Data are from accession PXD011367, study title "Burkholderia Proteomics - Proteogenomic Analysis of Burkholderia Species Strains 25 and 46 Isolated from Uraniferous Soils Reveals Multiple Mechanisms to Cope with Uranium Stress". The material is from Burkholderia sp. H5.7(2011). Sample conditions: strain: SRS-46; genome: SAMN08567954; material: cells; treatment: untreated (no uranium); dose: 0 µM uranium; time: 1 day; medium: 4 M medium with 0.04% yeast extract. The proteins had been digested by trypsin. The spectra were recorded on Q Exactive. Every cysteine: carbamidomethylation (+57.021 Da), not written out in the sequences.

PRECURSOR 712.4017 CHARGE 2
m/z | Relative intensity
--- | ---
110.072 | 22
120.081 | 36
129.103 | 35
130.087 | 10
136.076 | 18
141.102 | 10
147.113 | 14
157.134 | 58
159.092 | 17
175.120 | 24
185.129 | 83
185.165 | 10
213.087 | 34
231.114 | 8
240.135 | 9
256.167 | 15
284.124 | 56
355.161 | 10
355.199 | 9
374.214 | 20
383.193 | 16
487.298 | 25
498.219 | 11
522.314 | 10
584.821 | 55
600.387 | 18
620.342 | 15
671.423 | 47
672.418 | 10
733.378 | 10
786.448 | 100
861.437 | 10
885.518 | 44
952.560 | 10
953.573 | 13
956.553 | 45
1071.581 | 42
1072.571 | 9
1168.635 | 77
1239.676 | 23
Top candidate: AIAPDAVDALLAQR (confidence 99%)
Chemical formula: C62H106N18O20; Theoretical neutral mass: 1422.7831 Da; Precursor error: +4.0 ppm; Backbone bonds with an ion: 11 of 13
Marked peaks: a2 = 157.13 | y1 = 175.12 | b2 = 185.13 | internal PD = 213.09 | b3 = 256.17 | internal APD = 284.12 | internal APDA = 355.16 | y3 = 374.21 | internal PDAV = 383.19 | y4 = 487.30 | internal PDAVD = 498.22 | y11++ = 584.82 | y5 = 600.39 | y12++ = 620.34 | y6 = 671.42 | y7 = 786.45 | y8 = 885.52 | y9 = 956.55 | y10 = 1071.58 | y11 = 1168.64 | y12 = 1239.68